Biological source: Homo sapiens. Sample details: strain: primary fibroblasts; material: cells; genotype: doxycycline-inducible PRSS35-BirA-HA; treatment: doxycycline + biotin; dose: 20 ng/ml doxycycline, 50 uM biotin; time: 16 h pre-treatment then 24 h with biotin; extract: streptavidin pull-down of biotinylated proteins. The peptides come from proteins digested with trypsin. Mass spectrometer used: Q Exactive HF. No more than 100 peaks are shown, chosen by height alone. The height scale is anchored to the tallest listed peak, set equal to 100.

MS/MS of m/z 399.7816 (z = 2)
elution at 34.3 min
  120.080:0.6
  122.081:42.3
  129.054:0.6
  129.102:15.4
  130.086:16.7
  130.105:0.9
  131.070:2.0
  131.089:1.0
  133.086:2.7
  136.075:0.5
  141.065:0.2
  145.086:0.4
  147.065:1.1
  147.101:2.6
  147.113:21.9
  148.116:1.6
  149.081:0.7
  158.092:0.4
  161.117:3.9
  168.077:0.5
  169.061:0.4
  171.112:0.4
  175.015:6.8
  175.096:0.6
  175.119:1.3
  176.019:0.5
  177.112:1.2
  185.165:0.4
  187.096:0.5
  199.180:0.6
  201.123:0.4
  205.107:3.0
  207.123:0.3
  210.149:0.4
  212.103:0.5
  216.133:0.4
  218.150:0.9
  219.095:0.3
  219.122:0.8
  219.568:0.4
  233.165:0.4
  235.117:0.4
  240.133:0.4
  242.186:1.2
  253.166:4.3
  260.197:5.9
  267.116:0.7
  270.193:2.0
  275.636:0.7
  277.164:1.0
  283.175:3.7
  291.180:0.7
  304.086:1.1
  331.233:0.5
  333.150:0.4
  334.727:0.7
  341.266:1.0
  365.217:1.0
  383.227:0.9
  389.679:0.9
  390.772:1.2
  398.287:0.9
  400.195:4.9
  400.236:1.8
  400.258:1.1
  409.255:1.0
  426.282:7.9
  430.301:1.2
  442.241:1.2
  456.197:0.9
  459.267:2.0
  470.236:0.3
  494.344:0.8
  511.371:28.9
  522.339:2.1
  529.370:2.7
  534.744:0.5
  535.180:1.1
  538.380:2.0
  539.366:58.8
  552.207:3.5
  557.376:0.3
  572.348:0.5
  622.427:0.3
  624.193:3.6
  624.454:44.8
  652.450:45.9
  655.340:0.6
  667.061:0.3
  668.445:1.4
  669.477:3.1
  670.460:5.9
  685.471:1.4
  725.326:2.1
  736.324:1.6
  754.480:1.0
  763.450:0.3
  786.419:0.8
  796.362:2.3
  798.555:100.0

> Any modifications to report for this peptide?
No.

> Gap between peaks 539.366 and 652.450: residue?
The gap comes to 113.084. The residue that fits is leucine or isoleucine (L/I), residue mass 113.084.

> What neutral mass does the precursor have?
Subtract 1.00728 from the m/z and multiply the result by 2: 797.549 Da.

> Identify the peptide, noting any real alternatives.
* LRVGLLK: confident

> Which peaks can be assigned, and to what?
147.113 -> y1, 260.197 -> y2, 430.301 -> y4, 529.370 -> y5, 685.471 -> y6, 270.193 -> b2, 426.282 -> b4, 539.366 -> b5, 652.450 -> b6, 129.102 -> y1-H2O, 130.086 -> y1-NH3, 242.186 -> y2-H2O, 668.445 -> y6-NH3, 334.727 -> y6-NH3²⁺, 253.166 -> b2-NH3, 409.255 -> b4-NH3, 522.339 -> b5-NH3, 341.266 -> a3, 398.287 -> a4, 511.371 -> a5, 624.454 -> a6, 390.772 -> prec-H2O²⁺, 798.555 -> prec, 130.105 -> y1-H2O iso1, 131.089 -> y1-NH3 iso1, 148.116 -> y1 iso1